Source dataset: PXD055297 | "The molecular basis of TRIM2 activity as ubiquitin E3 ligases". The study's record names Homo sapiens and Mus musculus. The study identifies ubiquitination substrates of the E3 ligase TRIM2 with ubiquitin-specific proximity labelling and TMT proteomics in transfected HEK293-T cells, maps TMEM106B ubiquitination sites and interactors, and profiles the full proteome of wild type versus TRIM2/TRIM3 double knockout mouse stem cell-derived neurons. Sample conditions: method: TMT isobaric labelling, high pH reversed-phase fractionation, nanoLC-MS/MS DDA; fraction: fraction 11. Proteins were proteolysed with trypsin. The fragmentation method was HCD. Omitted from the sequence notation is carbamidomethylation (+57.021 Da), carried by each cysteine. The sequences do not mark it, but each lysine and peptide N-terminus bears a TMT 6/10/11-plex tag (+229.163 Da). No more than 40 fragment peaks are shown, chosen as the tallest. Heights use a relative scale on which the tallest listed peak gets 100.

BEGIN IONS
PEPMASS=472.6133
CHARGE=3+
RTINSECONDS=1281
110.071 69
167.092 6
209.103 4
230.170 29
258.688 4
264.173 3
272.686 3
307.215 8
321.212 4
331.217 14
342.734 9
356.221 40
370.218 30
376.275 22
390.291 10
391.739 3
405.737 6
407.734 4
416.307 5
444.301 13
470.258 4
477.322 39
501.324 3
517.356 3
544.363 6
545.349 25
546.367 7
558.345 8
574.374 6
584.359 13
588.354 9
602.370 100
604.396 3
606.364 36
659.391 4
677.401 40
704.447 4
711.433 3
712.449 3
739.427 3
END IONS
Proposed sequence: TITGHAETK
Reliability: high
Alternatives: nothing close
Formula: C56[13C]8H108N14[15N]2O19; Theoretical neutral mass: 1414.8186 Da; Matched intensity: 79%; Neutral mass: 1414.818 Da; Peptide ends: one end was not made by the enzyme
Interpreted peaks:
602.370	b4
110.071	imm H
677.401	y4
477.322	y2
606.364	y3
370.218	b5^2+
230.170	cleaved tag
545.349	b3
376.275	y1
331.217	b1
584.359	b4-18
444.301	b2
588.354	y3-18
405.737	b6^2+
574.374	a4
416.307	a2
407.734	y5^2+
470.258	b7^2+
659.391	y4-18
209.103	HA internal
711.433	a5
739.427	b5
517.356	a3